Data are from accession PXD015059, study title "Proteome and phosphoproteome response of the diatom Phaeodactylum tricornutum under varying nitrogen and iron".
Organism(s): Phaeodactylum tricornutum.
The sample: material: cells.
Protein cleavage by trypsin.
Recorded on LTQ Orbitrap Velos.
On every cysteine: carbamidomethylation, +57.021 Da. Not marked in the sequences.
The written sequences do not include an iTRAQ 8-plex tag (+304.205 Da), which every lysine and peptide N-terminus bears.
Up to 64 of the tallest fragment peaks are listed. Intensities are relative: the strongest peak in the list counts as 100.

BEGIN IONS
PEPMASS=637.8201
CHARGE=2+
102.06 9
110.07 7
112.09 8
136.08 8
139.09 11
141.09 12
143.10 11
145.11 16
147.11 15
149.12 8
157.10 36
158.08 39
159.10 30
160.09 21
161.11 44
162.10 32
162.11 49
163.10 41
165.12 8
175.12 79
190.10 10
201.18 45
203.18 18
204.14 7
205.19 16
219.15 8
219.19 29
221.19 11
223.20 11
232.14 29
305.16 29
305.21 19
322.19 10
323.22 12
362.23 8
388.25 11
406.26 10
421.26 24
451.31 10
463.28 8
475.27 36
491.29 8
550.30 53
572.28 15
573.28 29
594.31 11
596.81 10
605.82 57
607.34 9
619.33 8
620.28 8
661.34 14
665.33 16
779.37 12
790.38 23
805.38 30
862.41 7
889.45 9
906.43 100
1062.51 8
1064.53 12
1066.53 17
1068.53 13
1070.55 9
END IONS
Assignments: immonium E (102.06); immonium R-NH3 (112.09); y1 (175.12); y2-NH3 (305.16); y2 (322.19); b1 (406.26); y3 (421.26); b2 (463.28); y4 (550.30); parent-CH4SO^2 (605.82); b4-CH4SO (661.34); y5 (665.33); b5-CH4SO (790.38); y7-CH4SO (805.38); b6-CH4SO (889.45)
Putative IDs:
  TGM[Oxidation]DEVFR: firm
Modified residues: oxidation on M3; Chemical formula: C47[13C]7H87N14[15N]O18S; Calculated mass: 1273.6279 Da; Bonds covered: 7 of 7; Protein: ATP-dependent Clp protease proteolytic subunit (PTTT1_LOCUS11971, A0A8J9X0L0); Organism: Phaeodactylum tricornutum; Measured neutral mass: 1273.626 Da; Residues the ladder does not order: none